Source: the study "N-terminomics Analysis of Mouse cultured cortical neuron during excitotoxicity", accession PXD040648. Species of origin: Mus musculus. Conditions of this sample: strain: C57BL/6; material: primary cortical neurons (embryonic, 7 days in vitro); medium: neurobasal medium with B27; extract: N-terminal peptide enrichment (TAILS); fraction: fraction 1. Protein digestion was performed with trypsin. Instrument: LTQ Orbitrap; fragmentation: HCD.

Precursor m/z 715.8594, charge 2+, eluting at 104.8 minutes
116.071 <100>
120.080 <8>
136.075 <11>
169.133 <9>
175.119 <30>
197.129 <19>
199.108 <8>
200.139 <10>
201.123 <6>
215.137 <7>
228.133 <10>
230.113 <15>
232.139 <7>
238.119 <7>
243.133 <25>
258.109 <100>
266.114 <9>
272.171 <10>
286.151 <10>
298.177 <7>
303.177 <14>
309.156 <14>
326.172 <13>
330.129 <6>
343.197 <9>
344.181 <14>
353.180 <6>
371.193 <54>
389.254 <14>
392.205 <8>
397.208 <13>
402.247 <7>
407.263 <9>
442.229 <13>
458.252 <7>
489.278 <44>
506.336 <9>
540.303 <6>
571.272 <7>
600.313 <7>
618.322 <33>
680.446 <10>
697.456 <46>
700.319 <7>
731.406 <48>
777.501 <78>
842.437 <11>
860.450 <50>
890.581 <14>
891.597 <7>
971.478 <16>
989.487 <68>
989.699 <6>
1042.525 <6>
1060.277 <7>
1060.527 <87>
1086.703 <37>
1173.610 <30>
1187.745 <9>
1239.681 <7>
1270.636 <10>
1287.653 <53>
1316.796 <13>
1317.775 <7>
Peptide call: (me2)-DNLAEELESVAGR (0.90)
Modified residues: dimethylation on the N-terminus | Chemical formula: C59H99N17O24 | Calculated monoisotopic mass: 1429.7049 Da | Error: -0.4 ppm | Explained intensity: 67% | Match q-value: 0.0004 | Protein: Nestin (Nes, Q6P5H2) | Taxon: Mus musculus
Annotated peaks:
- 116.07: a1
- 258.11: b2
- 1060.53: y10
- 989.49: y9
- 371.19: b3
- 1287.65: y12
- 860.45: y8
- 731.41: y7
- 489.28: y5
- 618.32: y6
- 175.12: y1
- 1173.61: y11
- 243.13: EL internal
- 971.48: y9-H2O
- 230.11: a2
- 303.18: y3
- 442.23: b4
- 842.44: y8-H2O
- 200.14: NL-CO internal
- 286.15: y3-NH3
- 1270.64: y12-NH3
- 228.13: NL internal
- 343.20: a3
- 215.14: EL-CO internal
- 232.14: y2
- 600.31: y6-H2O
- 700.32: b6
- 571.27: b5
- 402.25: y4
- 330.13: AEE internal
- 1042.53: y10-H2O
- 353.18: b3-H2O